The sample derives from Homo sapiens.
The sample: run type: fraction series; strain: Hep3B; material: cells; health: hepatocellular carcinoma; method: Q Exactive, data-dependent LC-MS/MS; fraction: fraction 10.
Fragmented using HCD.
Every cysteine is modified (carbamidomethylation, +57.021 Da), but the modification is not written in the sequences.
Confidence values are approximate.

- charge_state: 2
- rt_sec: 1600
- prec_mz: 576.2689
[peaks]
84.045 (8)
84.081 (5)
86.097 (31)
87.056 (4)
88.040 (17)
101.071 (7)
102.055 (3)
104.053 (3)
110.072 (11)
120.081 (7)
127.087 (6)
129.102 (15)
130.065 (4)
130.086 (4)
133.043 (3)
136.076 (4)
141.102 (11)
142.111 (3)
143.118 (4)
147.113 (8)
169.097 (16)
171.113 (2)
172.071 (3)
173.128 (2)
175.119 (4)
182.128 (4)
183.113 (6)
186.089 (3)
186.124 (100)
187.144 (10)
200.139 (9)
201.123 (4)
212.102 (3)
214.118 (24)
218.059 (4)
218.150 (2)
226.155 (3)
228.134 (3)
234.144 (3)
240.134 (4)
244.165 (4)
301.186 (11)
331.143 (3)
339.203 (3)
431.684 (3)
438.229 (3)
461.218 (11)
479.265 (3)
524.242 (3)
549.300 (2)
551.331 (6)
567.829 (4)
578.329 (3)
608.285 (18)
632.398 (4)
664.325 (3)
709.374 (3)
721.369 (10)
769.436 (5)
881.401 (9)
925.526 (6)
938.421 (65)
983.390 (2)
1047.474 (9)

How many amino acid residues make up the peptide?
It has 10 residues.

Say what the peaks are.
84.081 -> immonium K-NH3 | 86.097 -> immonium L/I | 87.056 -> a1 | 120.081 -> immonium F | 129.102 -> y1-H2O | 130.086 -> y1-NH3 | 133.043 -> immonium C(cam) | 147.113 -> y1 | 186.124 -> a2 | 214.118 -> b2 | 218.059 -> internal GC | 226.155 -> y2-H2O | 244.165 -> y2 | 301.186 -> y3 | 331.143 -> internal GCI | 461.218 -> y4 | 608.285 -> y5 | 721.369 -> y6 | 881.401 -> y7 | 938.421 -> y8

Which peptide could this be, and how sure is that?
{"NVGCIFCGPK": 0.99}

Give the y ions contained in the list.
y1, y2, y3, y4, y5, y6, y7 and y8.